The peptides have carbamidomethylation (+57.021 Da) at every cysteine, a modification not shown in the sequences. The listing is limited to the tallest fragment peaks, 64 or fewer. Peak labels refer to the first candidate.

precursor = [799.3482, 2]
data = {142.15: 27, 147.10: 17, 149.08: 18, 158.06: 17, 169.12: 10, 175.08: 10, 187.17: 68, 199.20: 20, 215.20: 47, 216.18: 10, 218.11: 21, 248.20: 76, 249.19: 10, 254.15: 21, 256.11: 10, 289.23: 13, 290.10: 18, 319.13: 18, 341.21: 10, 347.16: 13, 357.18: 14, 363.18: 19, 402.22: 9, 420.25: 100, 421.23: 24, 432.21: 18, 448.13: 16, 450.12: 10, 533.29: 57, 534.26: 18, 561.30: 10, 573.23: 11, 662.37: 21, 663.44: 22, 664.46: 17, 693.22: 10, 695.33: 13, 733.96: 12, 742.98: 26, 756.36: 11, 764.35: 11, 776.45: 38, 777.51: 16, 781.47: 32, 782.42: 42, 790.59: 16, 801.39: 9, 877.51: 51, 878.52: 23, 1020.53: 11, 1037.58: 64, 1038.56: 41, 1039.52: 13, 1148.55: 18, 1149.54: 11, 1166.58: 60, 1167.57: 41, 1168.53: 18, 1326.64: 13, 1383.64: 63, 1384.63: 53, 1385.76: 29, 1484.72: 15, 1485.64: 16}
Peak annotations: 147.10 (y1+ +K), 248.20 (y2+ +T), 363.18 (y3+ +D), 420.25 (y4+ +G), 533.29 (y5+ +I), 662.37 (y6+ +E), 776.45 (y7+ +N), 877.51 (y8+ +T), 1037.58 (y9+ +C), 1166.58 (y10+ +E), 1326.64 (y11+ +C), 1383.64 (y12+ +G), 1484.72 (y13+ +T), 742.98 (y13++), 215.20 (b2+ +IT), 432.21 (b4+ +GC), 561.30 (b5+ +E), 402.22 (y4-H2O+), 1020.53 (y9-NH3+), 1148.55 (y10-H2O+), 733.96 (y13-H2O++), 254.15 (b3-H2O+), 187.17 (a2+), 790.59 (precursor-H2O++), 421.23 (y4+ iso1), 534.26 (y5+ iso1), 777.51 (y7+ iso1), 878.52 (y8+ iso1), 1038.56 (y9+ iso1), 1167.57 (y10+ iso1), 1384.63 (y12+ iso1), 1485.64 (y13+ iso1)
ID: ITGCECTNEIGDTK
Confidence in the match: 99%
Mods: only the fixed ones; Elemental formula: C62H104N18O27S2; Monoisotopic mass: 1596.6760 Da; Error: +3.7 ppm; Matched intensity: 68%; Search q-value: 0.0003; Precursor neutral mass: 1596.682 Da; Residues the ladder does not order: none

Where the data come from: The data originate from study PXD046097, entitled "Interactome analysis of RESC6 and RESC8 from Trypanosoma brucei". Sampled organism(s): Trypanosoma brucei. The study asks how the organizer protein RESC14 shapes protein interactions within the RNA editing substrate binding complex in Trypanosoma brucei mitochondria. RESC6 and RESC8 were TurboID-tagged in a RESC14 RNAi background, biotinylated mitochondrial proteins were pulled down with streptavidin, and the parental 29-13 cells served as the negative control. Sample conditions: strain: procyclic form 29-13; material: mitochondrial extract; extract: streptavidin pulldown of biotinylated proteins; genotype: RESC6-TurboID, RESC14 RNAi. Digested with trypsin. Fragment spectra were generated by HCD and measured on Orbitrap Fusion Lumos. Fragment masses are of low resolution, good to about 0.5 m/z.